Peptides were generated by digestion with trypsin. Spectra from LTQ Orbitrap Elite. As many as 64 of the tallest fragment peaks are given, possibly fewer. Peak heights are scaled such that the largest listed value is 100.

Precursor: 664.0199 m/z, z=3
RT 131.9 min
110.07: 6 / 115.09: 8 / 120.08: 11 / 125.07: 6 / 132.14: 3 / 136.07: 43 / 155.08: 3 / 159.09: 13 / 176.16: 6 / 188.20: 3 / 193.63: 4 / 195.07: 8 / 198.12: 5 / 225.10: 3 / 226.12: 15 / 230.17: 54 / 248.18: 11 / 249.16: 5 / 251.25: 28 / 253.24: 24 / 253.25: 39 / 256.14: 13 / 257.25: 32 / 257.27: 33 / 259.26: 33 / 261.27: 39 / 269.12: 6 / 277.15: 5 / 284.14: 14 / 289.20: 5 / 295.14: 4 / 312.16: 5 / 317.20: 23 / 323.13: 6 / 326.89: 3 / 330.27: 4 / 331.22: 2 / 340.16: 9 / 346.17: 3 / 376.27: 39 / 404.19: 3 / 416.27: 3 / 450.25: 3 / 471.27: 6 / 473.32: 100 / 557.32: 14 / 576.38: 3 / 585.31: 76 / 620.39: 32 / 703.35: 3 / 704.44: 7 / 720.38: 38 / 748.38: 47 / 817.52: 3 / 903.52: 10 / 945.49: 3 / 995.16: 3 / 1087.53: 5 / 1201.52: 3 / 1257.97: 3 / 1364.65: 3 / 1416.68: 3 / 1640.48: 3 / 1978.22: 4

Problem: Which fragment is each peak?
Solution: y1 +K(+229.16) (376.27) | y2 +P (473.32) | y3 +F (620.39) | y5 +PW (903.52) | b1 +(+229.16)-S (317.20) | b3 +PG (471.27) | b4 +N (585.31) | b5 +Y (748.38) | b8 +PQN (1087.53) | a1 (289.20) | a4 (557.32) | a5 (720.38) | int. PG (155.08) | int. PQ-CO (198.12) | int. PQ (226.12) | int. PW-CO (256.14) | int. PGN (269.12) | int. PW (284.14) | int. PQN (340.16) | F immonium (120.08) | Y immonium (136.07) | W immonium (159.09) | cleaved tag (230.17)

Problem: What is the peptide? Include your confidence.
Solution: (+229.16)-SPGNYPQNPWFPK(+229.16)
Chance of being right: 99%